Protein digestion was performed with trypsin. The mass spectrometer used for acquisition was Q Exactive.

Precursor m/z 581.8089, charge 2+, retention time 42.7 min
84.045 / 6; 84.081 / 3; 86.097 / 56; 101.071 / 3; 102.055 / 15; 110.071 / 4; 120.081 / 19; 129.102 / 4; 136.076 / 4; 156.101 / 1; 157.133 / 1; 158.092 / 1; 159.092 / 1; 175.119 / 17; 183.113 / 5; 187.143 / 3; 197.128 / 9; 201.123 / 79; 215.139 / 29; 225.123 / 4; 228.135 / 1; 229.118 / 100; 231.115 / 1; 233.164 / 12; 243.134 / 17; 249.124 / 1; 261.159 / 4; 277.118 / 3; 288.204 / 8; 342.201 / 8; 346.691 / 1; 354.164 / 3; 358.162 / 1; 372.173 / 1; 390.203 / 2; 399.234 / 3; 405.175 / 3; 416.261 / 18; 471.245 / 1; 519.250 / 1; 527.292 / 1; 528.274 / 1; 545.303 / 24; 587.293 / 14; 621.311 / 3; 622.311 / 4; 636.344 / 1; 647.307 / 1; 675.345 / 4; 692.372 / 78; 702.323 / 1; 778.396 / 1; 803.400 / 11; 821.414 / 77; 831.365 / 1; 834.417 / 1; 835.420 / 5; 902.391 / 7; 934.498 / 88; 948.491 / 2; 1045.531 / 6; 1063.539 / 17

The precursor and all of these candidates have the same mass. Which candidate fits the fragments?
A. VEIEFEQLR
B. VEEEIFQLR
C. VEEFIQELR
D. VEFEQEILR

Answer: A (VEIEFEQLR). The matched b and y ions number 12 for A, 7 for B, 7 for C and 5 for D.

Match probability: 99%
Matched peaks: y1 (175.119) | y2 (288.204) | y3 (416.261) | y4 (545.303) | y5 (692.372) | y5^2+ (346.691) | y6 (821.414) | y7 (934.498) | y8 (1063.539) | b2 (229.118) | b3 (342.201) | b4 (471.245) | y1-NH3 (158.092) | y3-NH3 (399.234) | y4-H2O (527.292) | y4-NH3 (528.274) | y5-NH3 (675.345) | y6-H2O (803.400) | y8-H2O (1045.531) | a2 (201.123) | int(EI-CO) (215.139) | int(EI-H2O) (225.123) | int(EI) (243.134) | int(EF-CO) (249.124) | int(EF) (277.118) | int(EIE-H2O) (354.164) | int(EIE) (372.173) | int(IEF) (390.203) | int(FEQ) (405.175) | Imm-E-H2O (84.045) | Imm-L/I (86.097) | Imm-Q (101.071) | Imm-E (102.055) | Imm-F (120.081)